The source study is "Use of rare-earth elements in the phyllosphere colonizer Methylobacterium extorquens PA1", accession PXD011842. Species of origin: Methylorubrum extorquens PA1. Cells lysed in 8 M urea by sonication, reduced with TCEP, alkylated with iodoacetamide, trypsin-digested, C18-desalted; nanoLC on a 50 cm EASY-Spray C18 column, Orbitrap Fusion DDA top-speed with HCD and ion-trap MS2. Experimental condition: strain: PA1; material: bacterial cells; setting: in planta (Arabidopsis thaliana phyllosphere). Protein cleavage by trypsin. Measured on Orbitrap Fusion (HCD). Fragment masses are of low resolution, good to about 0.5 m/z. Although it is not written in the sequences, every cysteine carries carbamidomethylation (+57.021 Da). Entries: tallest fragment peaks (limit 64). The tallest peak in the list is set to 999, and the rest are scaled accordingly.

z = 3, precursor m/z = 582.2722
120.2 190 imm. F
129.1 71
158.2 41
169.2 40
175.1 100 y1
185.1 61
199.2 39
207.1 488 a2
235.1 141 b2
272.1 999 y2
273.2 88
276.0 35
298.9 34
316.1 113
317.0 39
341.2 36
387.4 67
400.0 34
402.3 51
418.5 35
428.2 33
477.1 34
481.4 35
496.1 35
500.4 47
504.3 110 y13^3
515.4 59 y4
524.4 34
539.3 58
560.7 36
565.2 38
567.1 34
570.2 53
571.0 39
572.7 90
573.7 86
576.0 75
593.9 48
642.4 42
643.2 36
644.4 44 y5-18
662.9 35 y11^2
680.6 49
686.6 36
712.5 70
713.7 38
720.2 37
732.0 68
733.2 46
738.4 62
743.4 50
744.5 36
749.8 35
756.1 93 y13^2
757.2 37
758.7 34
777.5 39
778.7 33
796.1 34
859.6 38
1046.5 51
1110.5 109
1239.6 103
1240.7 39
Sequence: SFEGM(ox)EPAAFFKDPR (95%)
PTMs: oxidation on M5
Theoretical neutral mass: 1743.7927 Da
Precursor neutral mass: 1743.795 Da